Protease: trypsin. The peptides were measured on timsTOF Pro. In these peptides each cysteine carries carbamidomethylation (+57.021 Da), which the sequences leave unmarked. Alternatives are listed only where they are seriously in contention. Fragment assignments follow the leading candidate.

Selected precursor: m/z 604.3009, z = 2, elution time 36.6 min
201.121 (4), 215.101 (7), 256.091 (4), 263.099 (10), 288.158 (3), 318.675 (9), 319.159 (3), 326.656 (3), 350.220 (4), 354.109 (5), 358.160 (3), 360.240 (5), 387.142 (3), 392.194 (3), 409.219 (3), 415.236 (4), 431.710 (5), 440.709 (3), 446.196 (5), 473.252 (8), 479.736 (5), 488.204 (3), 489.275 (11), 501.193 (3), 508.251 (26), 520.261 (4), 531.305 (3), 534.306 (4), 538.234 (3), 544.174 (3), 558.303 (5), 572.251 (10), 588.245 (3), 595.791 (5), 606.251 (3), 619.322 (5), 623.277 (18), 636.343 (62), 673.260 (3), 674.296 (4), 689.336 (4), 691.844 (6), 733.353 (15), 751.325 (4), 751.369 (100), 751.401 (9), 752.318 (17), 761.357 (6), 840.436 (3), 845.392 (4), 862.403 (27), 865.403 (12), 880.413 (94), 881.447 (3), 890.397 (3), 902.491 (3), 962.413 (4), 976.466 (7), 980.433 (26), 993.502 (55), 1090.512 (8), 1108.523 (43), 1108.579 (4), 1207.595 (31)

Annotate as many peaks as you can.
489.275 -> y4, 636.343 -> y5 +F, 318.675 -> y5^2, 751.369 -> y6 +D, 880.413 -> y7 +E, 440.709 -> y7^2, 993.502 -> y8 +L, 1108.523 -> y9 +D, 215.101 -> b2 +VD, 572.251 -> b5 +LED, 619.322 -> y5-17, 733.353 -> y6-18, 862.403 -> y7-18, 431.710 -> y7-18^2, 976.466 -> y8-17, 1090.512 -> y9-18, 595.791 -> parent-17^2, 1207.595 -> parent, 263.099 -> int(DF), 358.160 -> int(DLE)

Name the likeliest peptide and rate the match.
VDLEDFEGRK (99%)

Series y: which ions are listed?
y4, y5, y6, y7, y8 and y9.

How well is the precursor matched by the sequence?
Theory gives m/z 604.3013; the error is then -0.7 ppm.